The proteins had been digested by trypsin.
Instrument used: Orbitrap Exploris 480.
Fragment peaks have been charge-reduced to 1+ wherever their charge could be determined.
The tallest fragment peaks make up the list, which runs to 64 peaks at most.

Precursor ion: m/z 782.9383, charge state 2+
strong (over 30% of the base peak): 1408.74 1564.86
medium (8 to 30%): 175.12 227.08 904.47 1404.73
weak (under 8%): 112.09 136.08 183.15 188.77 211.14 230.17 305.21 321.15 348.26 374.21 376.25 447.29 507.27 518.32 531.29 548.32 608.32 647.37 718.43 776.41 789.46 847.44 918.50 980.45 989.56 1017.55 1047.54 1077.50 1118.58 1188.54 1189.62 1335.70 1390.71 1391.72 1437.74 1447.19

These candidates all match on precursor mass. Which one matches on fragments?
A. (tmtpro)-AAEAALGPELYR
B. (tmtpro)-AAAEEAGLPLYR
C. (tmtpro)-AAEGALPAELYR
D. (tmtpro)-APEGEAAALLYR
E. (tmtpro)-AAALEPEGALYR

B, which is (tmtpro)-AAAEEAGLPLYR.

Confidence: 0.99
Annotation: 175.12 y1+ | 548.32 y4+ | 718.43 y6+ | 789.46 y7+ | 918.50 y8+ | 1047.54 y9+ | 1118.58 y10+ | 1189.62 y11+ | 376.25 b1+ | 447.29 b2+ | 518.32 b3+ | 647.37 b4+ | 776.41 b5+ | 847.44 b6+ | 904.47 b7+ | 1017.55 b8+ | 321.15 y2-NH3+ | 531.29 y4-NH3+ | 348.26 a1+ | 989.56 a8+ | 1564.86 precursor+ | 374.21 internal PLY | 112.09 imm(R-NH3) | 136.08 imm(Y) | 305.21 cleaved tag